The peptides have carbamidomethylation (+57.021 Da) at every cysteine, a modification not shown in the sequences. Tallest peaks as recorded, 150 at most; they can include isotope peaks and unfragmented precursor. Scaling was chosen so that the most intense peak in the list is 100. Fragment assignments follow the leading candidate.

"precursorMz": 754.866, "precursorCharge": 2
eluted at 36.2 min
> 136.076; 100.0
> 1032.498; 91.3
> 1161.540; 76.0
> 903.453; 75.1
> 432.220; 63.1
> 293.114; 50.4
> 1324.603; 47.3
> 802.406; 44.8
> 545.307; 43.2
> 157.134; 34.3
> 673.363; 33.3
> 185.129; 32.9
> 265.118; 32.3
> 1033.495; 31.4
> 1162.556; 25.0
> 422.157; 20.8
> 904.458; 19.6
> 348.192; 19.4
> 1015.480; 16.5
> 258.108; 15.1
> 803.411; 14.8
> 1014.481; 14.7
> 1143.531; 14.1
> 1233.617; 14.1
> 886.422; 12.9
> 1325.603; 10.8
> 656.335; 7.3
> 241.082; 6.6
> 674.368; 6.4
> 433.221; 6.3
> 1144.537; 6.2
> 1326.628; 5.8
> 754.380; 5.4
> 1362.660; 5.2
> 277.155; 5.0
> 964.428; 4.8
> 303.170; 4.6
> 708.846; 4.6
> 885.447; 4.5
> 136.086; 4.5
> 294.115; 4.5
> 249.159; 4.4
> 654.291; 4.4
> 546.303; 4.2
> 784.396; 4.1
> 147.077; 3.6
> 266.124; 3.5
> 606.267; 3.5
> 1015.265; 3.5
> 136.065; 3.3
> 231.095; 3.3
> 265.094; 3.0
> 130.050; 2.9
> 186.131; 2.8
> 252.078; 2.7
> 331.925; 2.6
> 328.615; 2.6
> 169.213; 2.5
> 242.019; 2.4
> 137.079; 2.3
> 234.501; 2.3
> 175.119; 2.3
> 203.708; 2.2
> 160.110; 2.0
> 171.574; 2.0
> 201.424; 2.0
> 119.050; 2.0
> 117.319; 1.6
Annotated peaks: y1 147.077 | y3 432.220 | y4 545.307 | y5 673.363 | y6 802.406 | y7 903.453 | y8 1032.498 | y9 1161.540 | y10 1324.603 | b2 185.129 | b3 348.192 | b8 964.428 | b10 1233.617 | b11 1362.660 | y1-NH3 130.050 | y2-H2O 258.108 | y5-NH3 656.335 | y6-H2O 784.396 | y7-H2O 885.447 | y7-NH3 886.422 | y8-H2O 1014.481 | y8-NH3 1015.480 | y9-H2O 1143.531 | y10-NH3++ 654.291 | a2 157.134 | internal LY-CO 249.159 | internal YE-CO 265.118 | internal LY 277.155 | internal YE 293.114 | internal YEE 422.157 | immonium Y 136.076 | immonium Y M+1 137.079 | b2 M+1 186.131 | internal YE M+1 294.115 | y3 M+1 433.221 | y5 M+1 674.368 | y6 M+1 803.411 | y7 M+1 904.458 | y8 M+1 1033.495 | y9-H2O M+1 1144.537 | y10 M+1 1325.603
Likeliest peptide: ALYEETEQLREQ
Confidence in the match: very strong, 99%
Other possibilities: none found
PTMs: none; Formula: C64H101N17O25; Monoisotopic mass: 1507.7155 Da; Protein: EF-hand calcium-binding domain-containing protein 4A (CRACR2B, Q8N4Y2); Taxon: Homo sapiens

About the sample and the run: Derived from Homo sapiens. Peptides were fragmented with HCD.